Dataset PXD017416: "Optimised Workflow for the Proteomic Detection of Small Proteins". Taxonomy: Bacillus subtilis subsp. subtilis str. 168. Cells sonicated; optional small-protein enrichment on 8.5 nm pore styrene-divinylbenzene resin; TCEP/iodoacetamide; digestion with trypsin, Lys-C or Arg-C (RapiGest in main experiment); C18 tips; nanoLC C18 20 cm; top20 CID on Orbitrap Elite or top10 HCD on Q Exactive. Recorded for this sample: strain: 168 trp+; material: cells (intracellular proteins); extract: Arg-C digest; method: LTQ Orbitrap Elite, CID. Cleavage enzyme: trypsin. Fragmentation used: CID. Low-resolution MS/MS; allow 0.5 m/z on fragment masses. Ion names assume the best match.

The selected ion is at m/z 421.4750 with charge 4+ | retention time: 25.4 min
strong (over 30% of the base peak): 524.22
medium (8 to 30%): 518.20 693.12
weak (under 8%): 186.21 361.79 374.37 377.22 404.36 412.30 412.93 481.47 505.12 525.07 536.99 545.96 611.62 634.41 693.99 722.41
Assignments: 374.37 is y6++ | 481.47 is y8++ | 545.96 is y9++ | 693.12 is y11++ | 524.22 is y13+++ | 518.20 is y13-H2O+++
What it could be: {"IGKYMELTIEKSDR": "99%"}
Modified residues: none; Chemical formula: C73H123N19O24S; Bond coverage: 5 of 13; From protein: Phosphoribosylformylglycinamidine synthase subunit PurS (purS, P12049); Species: Bacillus subtilis; Measured neutral mass: 1681.871 Da